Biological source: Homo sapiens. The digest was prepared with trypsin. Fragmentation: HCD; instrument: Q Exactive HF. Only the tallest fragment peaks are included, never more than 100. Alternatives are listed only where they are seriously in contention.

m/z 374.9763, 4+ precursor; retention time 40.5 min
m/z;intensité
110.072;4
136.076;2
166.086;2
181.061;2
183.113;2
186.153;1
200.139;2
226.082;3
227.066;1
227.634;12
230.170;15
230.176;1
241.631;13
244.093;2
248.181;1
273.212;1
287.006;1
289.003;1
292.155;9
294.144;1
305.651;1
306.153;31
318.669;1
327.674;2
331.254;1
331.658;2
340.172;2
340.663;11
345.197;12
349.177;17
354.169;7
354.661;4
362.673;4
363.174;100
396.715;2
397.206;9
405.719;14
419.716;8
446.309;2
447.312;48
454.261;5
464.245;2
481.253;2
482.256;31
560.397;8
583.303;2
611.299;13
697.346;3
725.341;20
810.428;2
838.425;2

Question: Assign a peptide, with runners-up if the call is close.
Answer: (+229.16)-DHENIVIAK(+229.16)
Confidence: near certain, 99%

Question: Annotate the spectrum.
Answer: y2+ = 447.312, y3+ = 560.397, b1+ = 345.197, b2+ = 482.256, b2++ = 241.631, b3+ = 611.299, b3++ = 306.153, b4+ = 725.341, b4++ = 363.174, b5+ = 838.425, b5++ = 419.716, b2-H2O+ = 464.245, b4-H2O++ = 354.169, b4-NH3++ = 354.661, a2+ = 454.261, a3+ = 583.303, a4+ = 697.346, a5+ = 810.428, internal-EN-H2O = 226.082, internal-EN = 244.093, imm H = 110.072, intact tag = 230.170

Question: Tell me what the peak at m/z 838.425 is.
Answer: For m/z 838.425, the assignment is b5+: the first 5 residues (DHENI), charge 1+.

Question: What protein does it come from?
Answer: Protein disulfide-isomerase (P4HB, P07237), residues 416 to 424.